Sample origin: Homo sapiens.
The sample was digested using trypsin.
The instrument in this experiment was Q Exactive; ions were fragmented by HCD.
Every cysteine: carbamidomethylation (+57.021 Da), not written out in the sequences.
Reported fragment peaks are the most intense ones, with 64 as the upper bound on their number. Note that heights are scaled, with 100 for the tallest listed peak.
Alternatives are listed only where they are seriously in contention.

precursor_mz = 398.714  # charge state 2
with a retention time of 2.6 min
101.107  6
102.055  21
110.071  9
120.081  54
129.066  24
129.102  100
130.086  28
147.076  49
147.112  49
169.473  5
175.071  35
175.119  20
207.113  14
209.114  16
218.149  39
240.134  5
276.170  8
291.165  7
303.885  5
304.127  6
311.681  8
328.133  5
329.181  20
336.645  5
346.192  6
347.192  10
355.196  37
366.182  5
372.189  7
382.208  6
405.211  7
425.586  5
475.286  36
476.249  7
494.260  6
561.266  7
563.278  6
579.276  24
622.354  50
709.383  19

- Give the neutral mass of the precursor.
  The expression (m/z − 1.00728) × 2 evaluates to 795.413 Da.

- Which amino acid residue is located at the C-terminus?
  Lysine [K].

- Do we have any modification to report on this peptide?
  None to report.

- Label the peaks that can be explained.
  [(101.107, "K immonium"), (102.055, "E immonium"), (120.081, "F immonium"), (129.102, "y1-18"), (130.086, "y1-17"), (147.076, "a2"), (147.112, "y1"), (175.071, "b2"), (218.149, "y2"), (276.170, "internal-FK"), (304.127, "b3-18"), (311.681, "y5(2+)"), (329.181, "y3-18"), (346.192, "y6-18(2+)"), (347.192, "y3"), (355.196, "y6(2+)"), (405.211, "internal-FKE"), (475.286, "y4"), (476.249, "internal-FKEA"), (561.266, "b5-18"), (579.276, "b5"), (622.354, "y5"), (709.383, "y6")]

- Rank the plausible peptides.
  SSFKEAK [confident, 99%]

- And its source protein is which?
  Fibroleukin (FGL2, Q14314), residues 423 to 429.